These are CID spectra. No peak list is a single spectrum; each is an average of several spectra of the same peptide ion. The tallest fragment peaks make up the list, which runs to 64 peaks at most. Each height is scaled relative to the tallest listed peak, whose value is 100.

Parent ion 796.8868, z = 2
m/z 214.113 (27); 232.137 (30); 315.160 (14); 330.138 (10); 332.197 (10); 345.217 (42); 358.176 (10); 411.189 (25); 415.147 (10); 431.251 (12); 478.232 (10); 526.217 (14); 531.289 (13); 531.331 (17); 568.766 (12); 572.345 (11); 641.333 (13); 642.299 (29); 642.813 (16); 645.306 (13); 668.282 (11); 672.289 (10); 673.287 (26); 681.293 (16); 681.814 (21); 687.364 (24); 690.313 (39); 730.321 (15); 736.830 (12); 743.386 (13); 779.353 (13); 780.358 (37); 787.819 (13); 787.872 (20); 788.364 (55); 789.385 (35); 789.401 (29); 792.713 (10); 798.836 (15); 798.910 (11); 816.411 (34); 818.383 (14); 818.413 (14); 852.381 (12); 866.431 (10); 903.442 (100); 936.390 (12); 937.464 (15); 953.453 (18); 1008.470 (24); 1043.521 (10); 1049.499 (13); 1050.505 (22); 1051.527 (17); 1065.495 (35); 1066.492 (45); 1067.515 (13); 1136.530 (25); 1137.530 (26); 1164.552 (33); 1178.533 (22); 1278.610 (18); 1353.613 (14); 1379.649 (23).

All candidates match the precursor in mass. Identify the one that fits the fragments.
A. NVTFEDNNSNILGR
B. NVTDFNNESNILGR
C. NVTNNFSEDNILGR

C fits best.

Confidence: very high
Peak identities: 214.113 b2, 232.137 y2, 315.160 b3, 330.138 internal TNN, 345.217 y3, 411.189 b4-H2O, 526.217 b5-NH3, 572.345 y5, 673.287 b6-NH3, 681.814 y12-NH3++, 687.364 y6, 690.313 b6, 787.872 parent-H2O++, 788.364 parent-NH3++, 816.411 y7, 903.442 y8, 1050.505 y9, 1164.552 y10, 1278.610 y11, 1379.649 y12